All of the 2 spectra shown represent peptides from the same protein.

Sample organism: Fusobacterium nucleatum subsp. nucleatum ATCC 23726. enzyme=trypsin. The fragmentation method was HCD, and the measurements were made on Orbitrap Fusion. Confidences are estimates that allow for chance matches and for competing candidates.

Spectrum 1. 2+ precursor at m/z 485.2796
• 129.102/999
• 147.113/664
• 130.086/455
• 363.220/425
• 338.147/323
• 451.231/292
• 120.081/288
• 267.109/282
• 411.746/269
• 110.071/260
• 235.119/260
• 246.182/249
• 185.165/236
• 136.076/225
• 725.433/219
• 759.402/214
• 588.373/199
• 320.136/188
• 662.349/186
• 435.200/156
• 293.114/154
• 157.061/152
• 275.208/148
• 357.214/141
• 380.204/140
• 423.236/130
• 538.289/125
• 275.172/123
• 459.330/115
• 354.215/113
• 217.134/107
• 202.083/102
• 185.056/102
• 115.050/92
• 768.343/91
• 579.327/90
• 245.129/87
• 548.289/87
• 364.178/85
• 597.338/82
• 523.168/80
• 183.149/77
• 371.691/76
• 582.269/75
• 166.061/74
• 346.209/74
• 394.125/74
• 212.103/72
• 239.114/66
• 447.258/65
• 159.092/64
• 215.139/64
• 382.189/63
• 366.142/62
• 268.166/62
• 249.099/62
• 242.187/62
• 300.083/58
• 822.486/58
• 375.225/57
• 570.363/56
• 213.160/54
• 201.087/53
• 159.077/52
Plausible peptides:
- FPHEAIKK	0.99
Assignments: 147.113 -> y1 | 275.208 -> y2 | 459.330 -> y4 | 588.373 -> y5 | 725.433 -> y6 | 363.220 -> y6^2 | 822.486 -> y7 | 411.746 -> y7^2 | 245.129 -> b2 | 382.189 -> b3 | 582.269 -> b5 | 129.102 -> y1-H2O | 130.086 -> y1-NH3 | 570.363 -> y5-H2O | 354.215 -> y6-H2O^2 | 364.178 -> b3-H2O | 217.134 -> a2 | 320.136 -> internal HEA-H2O | 338.147 -> internal HEA | 435.200 -> internal PHEA | 451.231 -> internal HEAI | 110.071 -> imm. H | 120.081 -> imm. F

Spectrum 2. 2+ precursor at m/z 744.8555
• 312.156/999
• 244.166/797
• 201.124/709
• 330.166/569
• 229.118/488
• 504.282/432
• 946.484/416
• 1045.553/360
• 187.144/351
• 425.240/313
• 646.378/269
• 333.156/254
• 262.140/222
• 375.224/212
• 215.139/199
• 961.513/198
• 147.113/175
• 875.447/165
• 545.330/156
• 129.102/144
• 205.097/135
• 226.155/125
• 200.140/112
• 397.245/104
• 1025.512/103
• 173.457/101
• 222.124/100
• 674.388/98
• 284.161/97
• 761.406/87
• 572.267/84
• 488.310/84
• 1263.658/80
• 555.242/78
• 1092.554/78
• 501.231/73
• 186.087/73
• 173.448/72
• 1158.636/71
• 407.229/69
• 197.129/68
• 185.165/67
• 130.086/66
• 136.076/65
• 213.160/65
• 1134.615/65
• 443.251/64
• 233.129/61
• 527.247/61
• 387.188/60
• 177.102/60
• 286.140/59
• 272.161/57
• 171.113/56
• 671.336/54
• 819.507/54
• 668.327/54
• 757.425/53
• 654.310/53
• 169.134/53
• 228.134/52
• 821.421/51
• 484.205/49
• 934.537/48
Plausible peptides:
- FGQMGFM[Oxidation]GLPYPK	0.99
Assignments: 147.113 -> y1 | 244.166 -> y2 | 407.229 -> y3 | 504.282 -> y4 | 674.388 -> y6 | 821.421 -> y7 | 1025.512 -> y9 | 205.097 -> b2 | 333.156 -> b3 | 129.102 -> y1-H2O | 130.086 -> y1-NH3 | 226.155 -> y2-H2O | 757.425 -> y7-CH4SO | 961.513 -> y9-CH4SO | 1092.554 -> y10-CH4SO | 177.102 -> a2 | 136.076 -> imm. Y
Likely also present: DLTIVANDTGLIDK (2+), giving 229.118 -> b2 | 262.140 -> y2 | 330.166 -> b3 | 375.224 -> y3 | 443.251 -> b4 | 488.310 -> y4 | 545.330 -> y5 | 646.378 -> y6 | 761.406 -> y7 | 875.447 -> y8 | 946.484 -> y9 | 1045.553 -> y10 | 1158.636 -> y11

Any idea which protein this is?
Rubredoxin (bcd, D5RDA0).

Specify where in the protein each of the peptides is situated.
FPHEAIKK (37-44), FGQMGFMGLPYPK (45-57).

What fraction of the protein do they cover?
3%, that is 21 of 636 residues.